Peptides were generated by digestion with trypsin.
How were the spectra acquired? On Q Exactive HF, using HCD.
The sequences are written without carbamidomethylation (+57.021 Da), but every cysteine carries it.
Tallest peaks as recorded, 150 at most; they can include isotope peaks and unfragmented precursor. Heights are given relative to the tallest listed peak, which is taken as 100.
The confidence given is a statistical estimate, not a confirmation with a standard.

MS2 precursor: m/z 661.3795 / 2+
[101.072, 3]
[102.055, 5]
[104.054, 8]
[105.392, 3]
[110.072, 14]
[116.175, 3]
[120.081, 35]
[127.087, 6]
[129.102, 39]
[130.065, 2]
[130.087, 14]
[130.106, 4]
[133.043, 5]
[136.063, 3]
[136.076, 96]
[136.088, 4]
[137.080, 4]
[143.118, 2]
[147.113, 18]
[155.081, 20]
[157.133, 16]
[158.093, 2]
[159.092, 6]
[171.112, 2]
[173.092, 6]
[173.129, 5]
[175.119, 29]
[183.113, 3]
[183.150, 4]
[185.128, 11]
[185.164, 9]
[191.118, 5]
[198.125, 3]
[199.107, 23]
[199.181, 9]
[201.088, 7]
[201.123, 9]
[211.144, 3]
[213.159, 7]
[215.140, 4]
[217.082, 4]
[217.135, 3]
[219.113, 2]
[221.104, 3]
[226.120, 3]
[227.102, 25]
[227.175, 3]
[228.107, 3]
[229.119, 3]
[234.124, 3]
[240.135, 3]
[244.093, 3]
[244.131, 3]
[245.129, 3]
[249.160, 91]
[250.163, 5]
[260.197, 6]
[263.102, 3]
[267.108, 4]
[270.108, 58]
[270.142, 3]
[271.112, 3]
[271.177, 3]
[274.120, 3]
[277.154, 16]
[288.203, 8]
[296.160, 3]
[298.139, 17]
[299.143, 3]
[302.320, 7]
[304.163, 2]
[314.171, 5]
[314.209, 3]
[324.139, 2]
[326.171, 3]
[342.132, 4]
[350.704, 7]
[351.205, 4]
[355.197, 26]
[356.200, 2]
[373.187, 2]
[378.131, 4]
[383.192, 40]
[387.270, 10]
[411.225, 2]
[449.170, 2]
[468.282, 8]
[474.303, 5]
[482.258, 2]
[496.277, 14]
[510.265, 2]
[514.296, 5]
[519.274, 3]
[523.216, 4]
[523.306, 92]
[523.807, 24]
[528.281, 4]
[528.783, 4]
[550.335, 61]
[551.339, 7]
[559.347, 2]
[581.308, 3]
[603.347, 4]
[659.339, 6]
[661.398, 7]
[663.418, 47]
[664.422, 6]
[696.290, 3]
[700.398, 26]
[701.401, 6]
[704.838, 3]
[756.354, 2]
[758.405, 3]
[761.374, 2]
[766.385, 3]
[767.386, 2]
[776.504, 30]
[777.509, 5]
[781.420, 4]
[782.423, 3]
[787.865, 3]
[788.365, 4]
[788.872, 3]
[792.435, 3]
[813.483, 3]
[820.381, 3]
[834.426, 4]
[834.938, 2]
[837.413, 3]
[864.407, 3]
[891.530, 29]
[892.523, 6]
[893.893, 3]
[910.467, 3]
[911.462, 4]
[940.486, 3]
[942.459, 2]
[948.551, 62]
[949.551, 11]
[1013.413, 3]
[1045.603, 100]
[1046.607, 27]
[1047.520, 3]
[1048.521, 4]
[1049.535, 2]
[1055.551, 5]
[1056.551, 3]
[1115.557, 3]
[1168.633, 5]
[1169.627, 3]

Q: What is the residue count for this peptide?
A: It contains 11 residues.

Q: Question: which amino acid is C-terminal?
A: Arginine [R].

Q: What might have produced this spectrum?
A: YLPGDLIYVIR - near certain, 99%

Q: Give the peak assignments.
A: int. PG-28 at 127.09, Y immonium at 136.08, Y immonium+i at 137.08, int. PG at 155.08, y1-17 at 158.09, y1 at 175.12, int. LP-28 at 183.15, int. VI-28 at 185.16, int. LI-28 at 199.18, int. DL-28 at 201.12, int. LP at 211.14, int. VI at 213.16, int. LI at 227.18, int. DL at 229.12, a2 at 249.16, a2+i at 250.16, int. PGD at 270.11, int. PGD+i at 271.11, y2-17 at 271.18, b2 at 277.15, y2 at 288.20, int. LPGD at 383.19, y3 at 387.27, int. PGDLI at 496.28, y9-18^2 at 514.30, y9^2 at 523.31, y9^2+i at 523.81, y4 at 550.34, y4+i at 551.34, b6 at 659.34, y5 at 663.42, y5+i at 664.42, y6 at 776.50, y6+i at 777.51, y7 at 891.53, y8 at 948.55, y8+i at 949.55, y9 at 1045.60, y9+i at 1046.61

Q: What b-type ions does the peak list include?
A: b2 and b6.

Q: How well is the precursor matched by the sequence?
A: That is an error of +0.2 ppm, since the calculated m/z is 661.3794.

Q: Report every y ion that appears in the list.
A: y1, y2, y3, y4, y5, y6, y7, y8 and y9.